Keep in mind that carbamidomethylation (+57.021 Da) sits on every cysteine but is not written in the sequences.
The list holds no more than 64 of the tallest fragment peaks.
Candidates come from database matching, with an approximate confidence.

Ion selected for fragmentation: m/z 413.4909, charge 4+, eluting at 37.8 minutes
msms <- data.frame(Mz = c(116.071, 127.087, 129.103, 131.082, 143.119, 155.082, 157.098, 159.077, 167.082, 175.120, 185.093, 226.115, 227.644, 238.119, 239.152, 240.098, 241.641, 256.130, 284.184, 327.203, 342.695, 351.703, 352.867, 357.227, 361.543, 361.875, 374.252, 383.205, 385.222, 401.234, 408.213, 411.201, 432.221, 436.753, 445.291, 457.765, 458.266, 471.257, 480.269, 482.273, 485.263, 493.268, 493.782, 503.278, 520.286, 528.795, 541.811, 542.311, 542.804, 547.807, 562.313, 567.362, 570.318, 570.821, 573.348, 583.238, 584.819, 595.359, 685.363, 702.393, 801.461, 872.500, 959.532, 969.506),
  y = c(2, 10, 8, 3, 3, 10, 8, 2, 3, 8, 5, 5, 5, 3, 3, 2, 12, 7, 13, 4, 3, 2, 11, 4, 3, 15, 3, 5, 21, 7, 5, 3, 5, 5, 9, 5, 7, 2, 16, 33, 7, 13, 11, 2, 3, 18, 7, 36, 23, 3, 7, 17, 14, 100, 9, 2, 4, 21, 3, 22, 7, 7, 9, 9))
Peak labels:
482.273,b_4
702.393,y_6
595.359,b_5
385.222,b_3
528.795,y_10^2
567.362,a_5
480.269,y_9^2
241.641,b_4^2
352.867,y_10^3
959.532,y_9
445.291,y_4
573.348,y_5
175.120,y_1
801.461,y_7
872.500,y_8
256.130,int(PSA)
401.234,y_7^2
383.205,int(REP)
436.753,y_8^2
357.227,a_3
239.152,b_2-NH3
520.286,y_10-NH3^2
685.363,y_6-NH3
342.695,y_6-H2O^2
374.252,y_3
238.119,int(PSA-H2O)
351.703,y_6^2
Proposed peptide: VREPLPSAVEQAAKR
Assignment confidence: 0.99
Precursor error: +8.0 ppm; Bonds covered: 11 of 14; Protein match: Titin (TTN, A0ABM5EUM0); Species: Pogona vitticeps; Observed mass: 1649.934 Da; Order taken from the database: V1-E3, A13-K14

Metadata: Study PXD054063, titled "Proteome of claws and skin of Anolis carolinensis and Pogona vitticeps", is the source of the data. The study covers Anolis carolinensis and Pogona vitticeps. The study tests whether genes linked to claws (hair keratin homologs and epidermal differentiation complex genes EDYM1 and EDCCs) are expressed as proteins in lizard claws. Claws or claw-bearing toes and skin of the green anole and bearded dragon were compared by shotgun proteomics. Recorded for this sample: material: back skin. Proteolysis was carried out with trypsin. Acquired on Orbitrap Exploris 480 with HCD.